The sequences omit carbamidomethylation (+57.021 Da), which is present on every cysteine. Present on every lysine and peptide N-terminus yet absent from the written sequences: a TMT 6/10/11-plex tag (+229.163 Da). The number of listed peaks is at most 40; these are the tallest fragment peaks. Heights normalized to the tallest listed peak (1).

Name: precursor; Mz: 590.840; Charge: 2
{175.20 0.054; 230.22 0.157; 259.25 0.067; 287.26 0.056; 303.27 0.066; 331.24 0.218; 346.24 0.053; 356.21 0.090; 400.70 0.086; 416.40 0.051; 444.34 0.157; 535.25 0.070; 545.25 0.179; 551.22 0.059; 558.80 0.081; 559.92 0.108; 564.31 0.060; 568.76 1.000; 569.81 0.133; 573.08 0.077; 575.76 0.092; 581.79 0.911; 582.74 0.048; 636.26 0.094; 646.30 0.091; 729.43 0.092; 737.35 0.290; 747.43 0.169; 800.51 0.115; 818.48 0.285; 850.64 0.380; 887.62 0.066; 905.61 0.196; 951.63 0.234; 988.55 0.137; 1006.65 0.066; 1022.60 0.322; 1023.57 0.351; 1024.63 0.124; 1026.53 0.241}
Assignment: TITTTASTR (0.99)
PTMs: only the fixed ones | Chemical formula: C46[13C]4H90N13[15N]O18 | Explained intensity: 52% | Backbone bonds with an ion: 8 of 8 | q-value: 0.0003 | From protein: Man1/Src1-like C-terminal domain-containing protein (PAPYR_8339, A0ABQ8UGJ0) | Location: 91-99 | Observed mass: 1179.665 Da | Stretches of unproven order: none
Peak identities:
{175.20 0.054 (y1); 230.22 0.157 (?); 259.25 0.067 (?); 287.26 0.056 (?); 303.27 0.066 (a1); 331.24 0.218 (b1); 346.24 0.053 (y3-NH3); 356.21 0.090 (?); 400.70 0.086 (?); 416.40 0.051 (?); 444.34 0.157 (b2); 535.25 0.070 (y5); 545.25 0.179 (b3); 551.22 0.059 (?); 558.80 0.081 (?); 559.92 0.108 (?); 564.31 0.060 (?); 568.76 1.000 (?); 569.81 0.133 (?); 573.08 0.077 (?); 575.76 0.092 (?); 581.79 0.911 (precursor-H2O++); 582.74 0.048 (?); 636.26 0.094 (y6); 646.30 0.091 (b4); 729.43 0.092 (b5-H2O); 737.35 0.290 (y7); 747.43 0.169 (b5); 800.51 0.115 (b6-H2O); 818.48 0.285 (b6); 850.64 0.380 (y8); 887.62 0.066 (b7-H2O); 905.61 0.196 (b7); 951.63 0.234 (?); 988.55 0.137 (b8-H2O); 1006.65 0.066 (b8); 1022.60 0.322 (?); 1023.57 0.351 (?); 1024.63 0.124 (?); 1026.53 0.241 (?)}

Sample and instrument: The specimen is from Paratrimastix pyriformis. Conditions of this sample: material: cells; tmt channels: differential centrifugation subcellular fractions (LOPIT). The digest was prepared with trypsin. Run on Orbitrap Fusion, fragmented with CID. Low-resolution MS/MS; allow 0.5 m/z on fragment masses.